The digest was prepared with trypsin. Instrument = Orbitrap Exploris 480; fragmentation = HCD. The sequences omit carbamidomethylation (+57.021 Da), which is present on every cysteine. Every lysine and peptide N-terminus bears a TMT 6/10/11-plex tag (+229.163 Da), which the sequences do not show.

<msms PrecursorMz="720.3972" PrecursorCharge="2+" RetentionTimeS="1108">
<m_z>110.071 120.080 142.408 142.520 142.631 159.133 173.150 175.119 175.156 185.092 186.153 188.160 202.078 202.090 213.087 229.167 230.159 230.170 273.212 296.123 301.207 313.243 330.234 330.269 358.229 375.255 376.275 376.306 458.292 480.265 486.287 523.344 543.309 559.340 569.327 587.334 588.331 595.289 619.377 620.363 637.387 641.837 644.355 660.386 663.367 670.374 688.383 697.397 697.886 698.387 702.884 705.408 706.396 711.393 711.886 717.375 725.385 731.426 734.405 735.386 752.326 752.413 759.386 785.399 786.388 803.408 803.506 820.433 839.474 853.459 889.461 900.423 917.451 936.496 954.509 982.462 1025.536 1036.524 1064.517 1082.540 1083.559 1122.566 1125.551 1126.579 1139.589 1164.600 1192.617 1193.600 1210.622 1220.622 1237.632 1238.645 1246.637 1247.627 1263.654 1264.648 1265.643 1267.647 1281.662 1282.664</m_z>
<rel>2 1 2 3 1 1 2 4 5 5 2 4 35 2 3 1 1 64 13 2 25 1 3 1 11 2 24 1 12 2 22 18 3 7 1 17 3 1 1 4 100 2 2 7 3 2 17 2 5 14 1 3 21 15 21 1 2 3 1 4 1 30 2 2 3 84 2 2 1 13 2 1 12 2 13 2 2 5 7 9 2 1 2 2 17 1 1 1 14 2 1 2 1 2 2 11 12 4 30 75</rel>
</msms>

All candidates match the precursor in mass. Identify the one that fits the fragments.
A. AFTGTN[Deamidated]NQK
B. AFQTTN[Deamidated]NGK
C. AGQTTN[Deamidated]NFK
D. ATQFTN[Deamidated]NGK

C, AGQTTN[Deamidated]NFK.

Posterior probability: 0.99
Annotated peaks:
120.080,immonium F
230.170,tag ion
273.212,a1
301.207,b1
330.234,a2
358.229,b2
376.275,y1
458.292,a3
486.287,b3
523.344,y2
559.340,a4
569.327,b4-18
587.334,b4
619.377,y3-18
620.363,y3-17
637.387,y3
660.386,a5
670.374,b5-18
688.383,b5
711.393,precursor-18^2
711.886,precursor-17^2
734.405,y4-18
735.386,y4-17
752.413,y4
785.399,b6-18
786.388,b6-17
803.408,b6
853.459,y5
889.461,a7
900.423,b7-17
917.451,b7
936.496,y6-18
954.509,y6
1036.524,a8
1064.517,b8
1122.566,y8-17
1139.589,y8